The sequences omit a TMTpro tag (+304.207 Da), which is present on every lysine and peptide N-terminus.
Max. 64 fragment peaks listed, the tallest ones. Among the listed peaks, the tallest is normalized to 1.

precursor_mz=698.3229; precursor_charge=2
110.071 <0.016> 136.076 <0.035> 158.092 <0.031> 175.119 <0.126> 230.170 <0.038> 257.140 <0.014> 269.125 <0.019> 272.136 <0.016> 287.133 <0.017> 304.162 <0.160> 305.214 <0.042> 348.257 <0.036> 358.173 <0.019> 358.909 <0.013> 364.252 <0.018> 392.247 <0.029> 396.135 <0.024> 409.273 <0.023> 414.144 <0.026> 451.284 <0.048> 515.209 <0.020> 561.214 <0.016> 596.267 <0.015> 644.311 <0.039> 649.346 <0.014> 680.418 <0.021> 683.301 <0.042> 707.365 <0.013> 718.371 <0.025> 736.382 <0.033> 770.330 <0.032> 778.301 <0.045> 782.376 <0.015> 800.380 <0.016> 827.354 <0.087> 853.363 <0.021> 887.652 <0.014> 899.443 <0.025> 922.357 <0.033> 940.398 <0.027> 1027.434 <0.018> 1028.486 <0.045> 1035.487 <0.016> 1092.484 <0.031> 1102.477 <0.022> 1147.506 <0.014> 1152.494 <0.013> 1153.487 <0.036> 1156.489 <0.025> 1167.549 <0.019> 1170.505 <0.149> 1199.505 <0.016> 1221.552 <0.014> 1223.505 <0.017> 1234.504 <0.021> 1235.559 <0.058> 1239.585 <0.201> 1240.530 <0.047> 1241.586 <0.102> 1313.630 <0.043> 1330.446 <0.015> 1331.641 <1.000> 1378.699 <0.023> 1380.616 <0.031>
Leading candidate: SSM[Oxidation]SSYEER - 99%
Modifications: oxidation on M3
Calculated monoisotopic mass: 1394.6308 Da
Precursor mass error: +0.3 ppm
Backbone bonds with an ion: 6 of 8
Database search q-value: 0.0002
Protein: Fasciculation and elongation protein zeta-2 (Fez2, Q6TYB5)
Residues: 199-207
Observed mass: 1394.631 Da
Order taken from the database: S2-M3, Y6-E7
Annotated peaks: 175.119 (y1), 304.162 (y2), 596.267 (y4), 683.301 (y5), 770.330 (y6), 392.247 (b1), 800.380 (b5), 1092.484 (b7), 158.092 (y1-17), 287.133 (y2-17), 853.363 (y7-64), 940.398 (y8-64), 649.346 (b4-64), 736.382 (b5-64), 899.443 (b6-64), 1028.486 (b7-64), 364.252 (a1), 451.284 (a2), 136.076 (imm Y), 305.214 (intact tag)

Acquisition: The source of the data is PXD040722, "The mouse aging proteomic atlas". Taxonomy: Mus musculus. Sample details: strain: C57BL/6J; genotype: wild type; mixed in run: ages 6, 15, 24 and 30 months. Protease for the digest: trypsin. The data come from Orbitrap Fusion Lumos.